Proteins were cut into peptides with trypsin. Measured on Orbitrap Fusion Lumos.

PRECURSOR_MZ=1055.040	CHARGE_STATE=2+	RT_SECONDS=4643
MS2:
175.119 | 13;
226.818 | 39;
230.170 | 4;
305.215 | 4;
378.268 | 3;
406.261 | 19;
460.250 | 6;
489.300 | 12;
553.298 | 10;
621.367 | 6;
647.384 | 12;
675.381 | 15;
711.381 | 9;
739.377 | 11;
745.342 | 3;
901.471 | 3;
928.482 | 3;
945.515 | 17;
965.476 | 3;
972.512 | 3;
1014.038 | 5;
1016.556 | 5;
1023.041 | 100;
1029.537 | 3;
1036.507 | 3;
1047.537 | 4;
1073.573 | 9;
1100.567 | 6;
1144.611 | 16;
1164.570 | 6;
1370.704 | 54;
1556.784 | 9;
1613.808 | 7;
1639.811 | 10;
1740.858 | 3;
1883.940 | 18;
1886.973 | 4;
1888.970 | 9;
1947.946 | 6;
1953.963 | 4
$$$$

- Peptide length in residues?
  Residue count: 17.

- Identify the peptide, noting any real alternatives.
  {"(tmtpro)-TM(ox)WPEAGAPGAFIAVDR": "firm"}

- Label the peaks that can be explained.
  175.119	y1
305.215	cleaved tag
378.268	a1
406.261	b1
460.250	y4
489.300	b2-CH4SO
553.298	b2
675.381	b3-CH4SO
711.381	a3
739.377	b3
901.471	b5-CH4SO
928.482	y9-NH3
945.515	y9
965.476	b5
972.512	b6-CH4SO
1016.556	y10
1023.041	precursor-CH4SO^2
1029.537	b7-CH4SO
1036.507	b6
1073.573	y11
1100.567	b8-CH4SO
1144.611	y12
1164.570	b8
1370.704	y14
1556.784	y15
1639.811	y16-CH4SO

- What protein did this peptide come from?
  EF-hand domain-containing protein (Bd2723, Q6MJP7), residues 246 to 262.

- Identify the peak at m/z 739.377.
  It is b3 at m/z 739.377: the first 3 residues (TMW), charge 1+.